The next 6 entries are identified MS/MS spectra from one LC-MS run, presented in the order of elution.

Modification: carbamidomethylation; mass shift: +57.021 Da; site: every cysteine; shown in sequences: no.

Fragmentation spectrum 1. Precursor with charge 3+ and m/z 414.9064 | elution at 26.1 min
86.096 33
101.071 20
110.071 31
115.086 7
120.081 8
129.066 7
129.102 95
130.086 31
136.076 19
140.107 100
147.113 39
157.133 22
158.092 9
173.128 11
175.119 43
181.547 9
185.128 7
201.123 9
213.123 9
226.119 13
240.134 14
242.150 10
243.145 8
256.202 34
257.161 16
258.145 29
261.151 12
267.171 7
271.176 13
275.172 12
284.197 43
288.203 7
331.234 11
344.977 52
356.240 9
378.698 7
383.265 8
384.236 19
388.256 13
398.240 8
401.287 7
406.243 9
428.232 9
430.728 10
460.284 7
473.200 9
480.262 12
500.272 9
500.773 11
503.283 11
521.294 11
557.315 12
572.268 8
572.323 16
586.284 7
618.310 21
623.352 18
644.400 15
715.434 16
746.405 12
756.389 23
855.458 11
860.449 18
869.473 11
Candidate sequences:
  KGIQAEEVLQK, strong
Mass error: -0.5 ppm | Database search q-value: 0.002 | Organism: Homo sapiens
Fragment ions:
* 129.102 = y1-H2O
* 147.113 = y1
* 86.096 = L/I immonium
* 130.086 = y1-NH3
* 258.145 = y2-NH3
* 756.389 = b7
* 101.071 = Q immonium
* 257.161 = y2-H2O
* 388.256 = y3
* 275.172 = y2
* 855.458 = b8
* 428.232 = b8++
* 378.698 = b7++

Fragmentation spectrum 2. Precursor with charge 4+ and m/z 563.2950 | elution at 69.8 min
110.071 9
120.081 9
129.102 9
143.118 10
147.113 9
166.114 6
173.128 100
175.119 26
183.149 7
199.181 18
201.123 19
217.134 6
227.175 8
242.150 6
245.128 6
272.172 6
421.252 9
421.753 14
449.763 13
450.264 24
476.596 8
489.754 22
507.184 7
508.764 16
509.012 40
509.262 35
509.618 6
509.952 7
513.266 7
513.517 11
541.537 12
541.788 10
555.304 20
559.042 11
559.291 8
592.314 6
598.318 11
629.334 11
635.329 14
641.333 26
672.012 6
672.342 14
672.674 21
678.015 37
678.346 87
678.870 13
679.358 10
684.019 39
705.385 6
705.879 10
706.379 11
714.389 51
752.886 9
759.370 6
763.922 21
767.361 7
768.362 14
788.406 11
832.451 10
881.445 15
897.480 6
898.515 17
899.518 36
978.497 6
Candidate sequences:
  SLQEEHVAVAQLREEAERR, very strong
Mass error: -0.2 ppm | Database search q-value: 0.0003 | Organism: Homo sapiens
Fragment ions:
* 173.128 = a2
* 714.389 = y12++
* 684.019 = y17+++
* 641.333 = y16+++
* 175.119 = y1
* 763.922 = y13++
* 555.304 = y14+++
* 201.123 = b2
* 678.870 = y11++
* 541.537 = y18++++
* 513.517 = y17++++ isotope
* 598.318 = y15+++
* 706.379 = y12-NH3++ isotope
* 559.042 = prec-NH3++++
* 629.334 = y10++
* 832.451 = y14++
* 705.879 = y12-NH3++
* 541.788 = y18++++ isotope
* 110.071 = H immonium
* 559.291 = prec-NH3++++ isotope
* 476.596 = y12+++
* 513.266 = y17++++
* 509.952 = y13+++ isotope
* 509.618 = y13+++
* 242.150 = int(AVA)
* 166.114 = y2++
* 705.385 = y12-H2O++

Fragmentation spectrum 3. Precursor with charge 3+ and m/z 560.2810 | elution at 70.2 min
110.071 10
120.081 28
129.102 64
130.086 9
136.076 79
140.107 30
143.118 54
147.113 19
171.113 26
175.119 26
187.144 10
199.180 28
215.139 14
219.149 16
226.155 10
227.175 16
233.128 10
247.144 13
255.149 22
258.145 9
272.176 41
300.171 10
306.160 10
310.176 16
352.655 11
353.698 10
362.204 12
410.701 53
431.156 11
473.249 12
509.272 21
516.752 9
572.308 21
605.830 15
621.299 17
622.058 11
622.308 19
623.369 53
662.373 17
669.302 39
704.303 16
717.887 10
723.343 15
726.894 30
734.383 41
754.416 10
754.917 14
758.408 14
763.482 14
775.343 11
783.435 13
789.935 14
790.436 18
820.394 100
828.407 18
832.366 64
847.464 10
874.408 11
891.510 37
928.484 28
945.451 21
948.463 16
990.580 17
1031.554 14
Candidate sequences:
  YKGQSGIIYCFSQK, very strong
Mass error: +1.6 ppm | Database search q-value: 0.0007 | Organism: Homo sapiens
Fragment ions:
* 136.076 = Y immonium
* 832.366 = y6
* 129.102 = y1-H2O
* 734.383 = b7
* 669.302 = y5
* 120.081 = F immonium
* 509.272 = y4
* 945.451 = y7
* 147.113 = y1
* 621.299 = b6
* 362.204 = y3
* 847.464 = b8
* 258.145 = y2-NH3
* 130.086 = y1-NH3

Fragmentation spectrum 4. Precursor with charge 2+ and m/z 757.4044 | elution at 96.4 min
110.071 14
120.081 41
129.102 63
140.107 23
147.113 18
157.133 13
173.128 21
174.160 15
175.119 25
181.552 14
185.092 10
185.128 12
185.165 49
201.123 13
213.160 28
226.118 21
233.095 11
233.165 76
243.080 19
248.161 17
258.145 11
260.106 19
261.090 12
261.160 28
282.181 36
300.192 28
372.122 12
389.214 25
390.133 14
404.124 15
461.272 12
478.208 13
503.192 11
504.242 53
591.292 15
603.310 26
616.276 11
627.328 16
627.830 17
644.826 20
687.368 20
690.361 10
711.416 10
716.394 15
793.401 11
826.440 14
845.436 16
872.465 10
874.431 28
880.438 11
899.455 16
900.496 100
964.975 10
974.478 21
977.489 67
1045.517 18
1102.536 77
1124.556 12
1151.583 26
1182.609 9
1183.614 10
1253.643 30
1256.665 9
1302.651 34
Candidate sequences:
  FIADQLDHLNVTK, very strong
Mass error: +0.4 ppm | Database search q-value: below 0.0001 | Organism: Homo sapiens
Fragment ions:
* 233.165 = a2
* 129.102 = y1-H2O
* 120.081 = F immonium
* 1253.643 = y11
* 261.160 = b2
* 147.113 = y1
* 627.830 = y11++ isotope
* 248.161 = y2
* 627.328 = y11++
* 826.440 = y7
* 110.071 = H immonium
* 461.272 = y4
* 711.416 = y6
* 1182.609 = y10
Looks chimeric with: LVSIGAEEIVDGNAK/2 at m/z 757.91, with b2 213.160, b3 300.192, y4 389.214, y5 504.242, y6 603.310, y7 716.394, y8 845.436, y9 974.478, y10 1045.517, y11 1102.536, b12 1183.614, y13 1302.651

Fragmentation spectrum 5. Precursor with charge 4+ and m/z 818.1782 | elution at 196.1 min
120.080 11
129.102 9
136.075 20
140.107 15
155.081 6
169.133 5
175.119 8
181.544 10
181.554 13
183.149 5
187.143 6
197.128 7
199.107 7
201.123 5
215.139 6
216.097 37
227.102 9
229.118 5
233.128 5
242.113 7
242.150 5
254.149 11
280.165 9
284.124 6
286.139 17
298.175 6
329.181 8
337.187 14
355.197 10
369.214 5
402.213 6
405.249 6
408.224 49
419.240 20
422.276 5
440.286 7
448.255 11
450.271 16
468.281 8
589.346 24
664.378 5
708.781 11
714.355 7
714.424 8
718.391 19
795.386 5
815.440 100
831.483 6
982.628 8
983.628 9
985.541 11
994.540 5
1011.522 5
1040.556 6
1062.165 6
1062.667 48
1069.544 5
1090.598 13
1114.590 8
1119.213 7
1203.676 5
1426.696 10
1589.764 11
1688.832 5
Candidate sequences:
  GPVTIPYPLFQSHVEDLYVEGLPEGIPFR, strong
Mass error: +0.9 ppm | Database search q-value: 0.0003 | Organism: Homo sapiens
Fragment ions:
* 815.440 = y7
* 408.224 = y7++
* 216.097 = int(QS)
* 589.346 = y5
* 136.075 = Y immonium
* 419.240 = y3
* 718.391 = y6
* 286.139 = int(VEG)
* 450.271 = b5-H2O
* 337.187 = b4-H2O
* 120.080 = F immonium
* 985.541 = y9
* 254.149 = b3
* 355.197 = b4
* 280.165 = int(PVT-H2O)
* 227.102 = int(PE)
* 1114.590 = y10
* 468.281 = b5
* 175.119 = y1
* 440.286 = a5
* 199.107 = int(PE-CO)
* 197.128 = int(PV)
* 402.213 = y3-NH3
* 155.081 = b2
* 187.143 = int(TI-CO)
* 298.175 = int(PVT)
* 215.139 = int(TI)
* 284.124 = int(PEG)
* 229.118 = int(VE)
* 169.133 = int(PV-CO)
* 201.123 = int(VT)
* 1069.544 = b19-H2O++

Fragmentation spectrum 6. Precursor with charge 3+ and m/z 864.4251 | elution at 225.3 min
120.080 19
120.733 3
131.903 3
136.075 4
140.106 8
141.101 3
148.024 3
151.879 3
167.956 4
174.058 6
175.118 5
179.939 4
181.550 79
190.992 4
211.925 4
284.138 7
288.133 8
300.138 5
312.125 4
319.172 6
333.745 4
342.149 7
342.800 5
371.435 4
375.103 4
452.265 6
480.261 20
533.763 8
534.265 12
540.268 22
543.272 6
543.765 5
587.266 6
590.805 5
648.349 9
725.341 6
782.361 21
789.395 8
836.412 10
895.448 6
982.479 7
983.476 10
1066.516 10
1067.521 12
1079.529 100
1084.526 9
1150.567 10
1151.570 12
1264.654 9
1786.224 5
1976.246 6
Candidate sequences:
  [Acetyl]-MAPPWVPAMGFTLAPSLGCFVGSR, strong
Mass error: -0.0 ppm | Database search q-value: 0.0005 | Organism: Homo sapiens
Fragment ions:
* 1079.529 = y10
* 540.268 = y10++
* 782.361 = y7
* 480.261 = int(PPWV)
* 120.080 = F immonium
* 1151.570 = y11 isotope
* 1150.567 = y11
* 648.349 = int(PPWVPA)
* 982.479 = y9
* 342.149 = b3
* 174.058 = b1
* 725.341 = y6
* 895.448 = y8
* 319.172 = y3
* 175.118 = y1
* 300.138 = int(PAM)

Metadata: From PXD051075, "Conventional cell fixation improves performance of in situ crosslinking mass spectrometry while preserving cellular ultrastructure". The study covers Escherichia coli and Homo sapiens. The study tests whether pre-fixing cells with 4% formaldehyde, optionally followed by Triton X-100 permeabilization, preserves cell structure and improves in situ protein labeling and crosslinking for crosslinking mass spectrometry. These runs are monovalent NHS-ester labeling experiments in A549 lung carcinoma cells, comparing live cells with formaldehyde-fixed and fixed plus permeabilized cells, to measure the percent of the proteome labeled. The sample: strain: A549; material: cells; treatment: 4% formaldehyde fixation; dose: 1 mM labeling reagent; time: 30 min labeling; medium: Ham's F-12K with 10% FBS. Digestion was done with trypsin. Setup: Orbitrap Eclipse, HCD.